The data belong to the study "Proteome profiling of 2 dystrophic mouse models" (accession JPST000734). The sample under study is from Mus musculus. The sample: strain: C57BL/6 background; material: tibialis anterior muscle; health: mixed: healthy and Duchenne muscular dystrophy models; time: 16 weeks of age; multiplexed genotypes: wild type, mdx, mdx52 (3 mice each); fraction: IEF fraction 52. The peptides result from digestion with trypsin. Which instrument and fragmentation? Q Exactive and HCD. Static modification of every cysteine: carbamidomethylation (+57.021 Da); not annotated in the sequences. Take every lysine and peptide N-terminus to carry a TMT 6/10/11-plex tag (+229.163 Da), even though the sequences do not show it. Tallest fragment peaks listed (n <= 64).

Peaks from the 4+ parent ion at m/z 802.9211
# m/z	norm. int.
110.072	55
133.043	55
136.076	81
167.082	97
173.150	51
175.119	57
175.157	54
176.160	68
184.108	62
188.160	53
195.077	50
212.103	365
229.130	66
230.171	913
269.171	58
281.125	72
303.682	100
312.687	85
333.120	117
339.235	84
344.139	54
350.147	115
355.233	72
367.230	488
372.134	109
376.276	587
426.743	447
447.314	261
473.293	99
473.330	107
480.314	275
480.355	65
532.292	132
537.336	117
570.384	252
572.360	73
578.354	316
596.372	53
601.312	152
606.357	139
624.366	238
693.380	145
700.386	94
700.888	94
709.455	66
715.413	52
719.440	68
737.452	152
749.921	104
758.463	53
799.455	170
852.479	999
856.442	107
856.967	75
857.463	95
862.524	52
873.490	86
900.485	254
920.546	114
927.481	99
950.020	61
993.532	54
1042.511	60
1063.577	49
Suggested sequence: HIGSIDPNCSVSDVVKDAYDMAK
Match confidence: firm, 99%
Mods: only the fixed ones | Mass error: +1.3 ppm | Explained intensity: 81% | Backbone bonds with an ion: 21 of 22 | Protein: [Pyruvate dehydrogenase (acetyl-transferring)] kinase isozyme 2, mitochondrial (Pdk2, Q9JK42) | Residues: 187-209 | Organism: Mus musculus | Precursor neutral mass: 3207.655 Da
Assignments: {"376.276": "y1", "447.314": "y2", "578.354": "y3", "693.380": "y4", "856.442": "y5", "927.481": "y6", "1042.511": "y7", "700.386": "y8++", "749.921": "y9++", "799.455": "y10++", "856.967": "y11++", "900.485": "y12++", "950.020": "y13++", "993.532": "y14++", "367.230": "b1", "480.314": "b2", "537.336": "b3", "269.171": "b3++", "624.366": "b4", "312.687": "b4++", "737.452": "b5", "852.479": "b6", "426.743": "b6++", "1063.577": "b8", "532.292": "b8++", "606.357": "b4-H2O", "303.682": "b4-H2O++", "719.440": "b5-H2O", "339.235": "a1", "596.372": "a4", "709.455": "a5", "184.108": "internal-PN-CO", "212.103": "internal-PN", "372.134": "internal-PNC", "473.293": "internal-KD", "572.360": "internal-VKD", "110.072": "H immonium", "133.043": "C(cam) immonium", "136.076": "Y immonium", "230.171": "intact tag", "700.888": "y8++ isotope", "857.463": "y11++ isotope"}